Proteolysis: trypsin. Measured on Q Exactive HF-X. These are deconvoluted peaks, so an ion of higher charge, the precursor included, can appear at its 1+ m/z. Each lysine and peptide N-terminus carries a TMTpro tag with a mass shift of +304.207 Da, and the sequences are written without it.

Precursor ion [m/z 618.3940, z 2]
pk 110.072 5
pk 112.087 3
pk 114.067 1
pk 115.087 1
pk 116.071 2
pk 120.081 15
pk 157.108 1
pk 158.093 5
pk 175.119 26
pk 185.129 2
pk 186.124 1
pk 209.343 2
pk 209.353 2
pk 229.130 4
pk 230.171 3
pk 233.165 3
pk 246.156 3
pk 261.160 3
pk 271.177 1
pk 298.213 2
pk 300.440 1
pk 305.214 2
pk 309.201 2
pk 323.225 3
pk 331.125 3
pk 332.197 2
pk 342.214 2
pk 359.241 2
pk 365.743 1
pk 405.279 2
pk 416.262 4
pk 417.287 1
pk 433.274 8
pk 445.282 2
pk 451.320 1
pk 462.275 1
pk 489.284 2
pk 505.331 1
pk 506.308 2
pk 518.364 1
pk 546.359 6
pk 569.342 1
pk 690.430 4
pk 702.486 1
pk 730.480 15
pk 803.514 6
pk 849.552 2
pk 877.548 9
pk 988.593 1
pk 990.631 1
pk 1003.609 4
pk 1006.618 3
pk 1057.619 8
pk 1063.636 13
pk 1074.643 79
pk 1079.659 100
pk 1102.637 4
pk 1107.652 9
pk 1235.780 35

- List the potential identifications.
  QLALFLAR
Probability: 0.99

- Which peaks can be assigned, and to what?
  - y1, 175.12
- y2, 246.16
- y3, 359.24
- y4, 506.31
- y6, 690.43
- y7, 803.51
- b1, 433.27
- b2, 546.36
- b4, 730.48
- b5, 877.55
- b6, 990.63
- y1-H2O, 157.11
- y1-NH3, 158.09
- y2-NH3, 229.13
- y3-NH3, 342.21
- y4-NH3, 489.28
- a1, 405.28
- a2, 518.36
- a4, 702.49
- a5, 849.55
- precursor, 1235.78
- internal LAL, 298.21
- internal ALF, 332.20
- internal LALF, 445.28
- immonium R-NH3, 112.09
- immonium F, 120.08
- intact tag, 305.21